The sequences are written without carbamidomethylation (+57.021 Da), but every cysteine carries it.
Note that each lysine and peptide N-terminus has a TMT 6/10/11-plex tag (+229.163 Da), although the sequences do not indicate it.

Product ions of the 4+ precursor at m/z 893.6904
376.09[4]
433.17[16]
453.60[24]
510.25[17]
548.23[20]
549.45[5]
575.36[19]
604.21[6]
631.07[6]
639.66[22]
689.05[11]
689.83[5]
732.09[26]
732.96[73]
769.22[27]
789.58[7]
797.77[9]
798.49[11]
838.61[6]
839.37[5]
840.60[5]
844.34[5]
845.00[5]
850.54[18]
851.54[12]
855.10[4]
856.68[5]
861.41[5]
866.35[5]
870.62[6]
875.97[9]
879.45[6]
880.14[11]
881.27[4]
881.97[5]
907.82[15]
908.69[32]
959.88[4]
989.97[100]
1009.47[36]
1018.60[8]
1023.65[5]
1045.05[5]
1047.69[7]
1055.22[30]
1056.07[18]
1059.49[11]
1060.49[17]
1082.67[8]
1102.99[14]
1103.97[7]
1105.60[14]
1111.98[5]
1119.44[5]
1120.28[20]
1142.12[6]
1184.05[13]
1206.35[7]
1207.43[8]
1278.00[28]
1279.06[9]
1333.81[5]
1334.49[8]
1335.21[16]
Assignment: ITYSSDYFQEMYDYCVQMIKDGK
How sure: confident, 99%
Mods: only the fixed ones; Calculated mass: 3570.7330 Da; Intensity explained: 39%; Bonds covered: 13 of 22; Observed mass: 3570.732 Da; Order not fixed by the main ion series: I1-Y7, Y14-C15, M18-K20
Annotation: 376.09 y_1 | 433.17 y_2 | 548.23 y_3 | 575.36 y_6^2 | 639.66 y_7^2 | 689.05 y_8^2 | 797.77 b_11^2 | 850.54 y_10^2 | 907.82 y_11^2 | 989.97 y_12^2 | 1009.47 b_14-18^2 | 1055.22 y_13^2 | 1059.49 b_7 | 1119.44 y_14^2 | 1184.05 y_15^2 | 1206.35 b_8 | 1334.49 b_9

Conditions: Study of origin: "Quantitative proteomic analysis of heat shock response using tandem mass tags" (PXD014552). Sample source (organism): Saccharomyces cerevisiae. Conditions of this sample: run type: fraction series; method: TMT 2-plex, multinotch SPS-MS3, Orbitrap Fusion; fraction: super-fraction 12. The fragment scans are low resolution (about ±0.5 m/z).